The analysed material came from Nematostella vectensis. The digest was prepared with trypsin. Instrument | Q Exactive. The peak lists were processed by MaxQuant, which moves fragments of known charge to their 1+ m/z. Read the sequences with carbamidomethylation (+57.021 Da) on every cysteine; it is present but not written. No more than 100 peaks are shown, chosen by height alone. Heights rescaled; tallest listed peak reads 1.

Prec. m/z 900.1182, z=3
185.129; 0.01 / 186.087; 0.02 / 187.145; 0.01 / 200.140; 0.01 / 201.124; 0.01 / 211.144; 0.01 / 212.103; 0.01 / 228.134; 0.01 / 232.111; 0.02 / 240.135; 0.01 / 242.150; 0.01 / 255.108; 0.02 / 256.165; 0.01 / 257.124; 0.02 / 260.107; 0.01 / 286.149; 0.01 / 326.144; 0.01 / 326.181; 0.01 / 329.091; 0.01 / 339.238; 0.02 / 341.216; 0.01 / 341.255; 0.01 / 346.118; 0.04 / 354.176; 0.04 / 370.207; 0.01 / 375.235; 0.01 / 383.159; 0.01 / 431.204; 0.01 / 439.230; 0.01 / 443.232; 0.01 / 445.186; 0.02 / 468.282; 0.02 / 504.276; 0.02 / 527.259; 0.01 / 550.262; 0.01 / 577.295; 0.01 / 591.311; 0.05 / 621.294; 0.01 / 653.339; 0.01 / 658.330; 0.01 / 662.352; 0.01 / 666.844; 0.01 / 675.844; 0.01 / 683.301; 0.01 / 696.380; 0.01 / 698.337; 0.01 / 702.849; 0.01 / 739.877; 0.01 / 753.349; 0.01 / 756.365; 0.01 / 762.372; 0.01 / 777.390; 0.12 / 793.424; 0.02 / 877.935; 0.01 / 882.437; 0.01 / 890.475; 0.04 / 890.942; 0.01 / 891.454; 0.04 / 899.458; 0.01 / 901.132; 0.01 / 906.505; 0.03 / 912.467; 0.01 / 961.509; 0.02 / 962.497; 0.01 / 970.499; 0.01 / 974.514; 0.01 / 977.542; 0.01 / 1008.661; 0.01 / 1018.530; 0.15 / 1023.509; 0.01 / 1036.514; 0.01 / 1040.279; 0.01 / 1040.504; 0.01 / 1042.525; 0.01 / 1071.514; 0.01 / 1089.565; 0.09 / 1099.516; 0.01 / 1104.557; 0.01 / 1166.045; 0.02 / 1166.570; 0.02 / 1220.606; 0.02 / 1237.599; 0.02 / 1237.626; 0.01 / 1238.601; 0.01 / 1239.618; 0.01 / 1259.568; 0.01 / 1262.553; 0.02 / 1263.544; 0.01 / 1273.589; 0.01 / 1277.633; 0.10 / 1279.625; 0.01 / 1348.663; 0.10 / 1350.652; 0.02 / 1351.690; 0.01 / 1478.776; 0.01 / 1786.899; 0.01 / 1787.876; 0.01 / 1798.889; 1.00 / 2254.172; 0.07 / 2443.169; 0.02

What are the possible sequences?
1. GQCVPLKEPNNIAGMAGALWSETVR (99%)

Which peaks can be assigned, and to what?
- y3, 375.235
- y4, 504.276
- y5, 591.311
- y6, 777.390
- y7, 890.475
- y8, 961.509
- y9, 1018.530
- y10, 1089.565
- y11, 1220.606
- y12, 1277.633
- y13, 1348.663
- y17, 1786.899
- y21, 2254.172
- b2, 186.087
- b3, 346.118
- b4, 445.186
- b8, 912.467
- b11, 1237.599
- b12++, 675.844
- b14++, 739.877
- b3-NH3, 329.091
- b12-H2O++, 666.844
- b13-NH3++, 702.849
- int(IAG), 242.150
- int(AGM), 260.107
- int(PNN), 326.144
- int(PLK), 339.238
- int(PNNI), 439.230
- int(PLKE), 468.282
- b11 iso1, 1238.601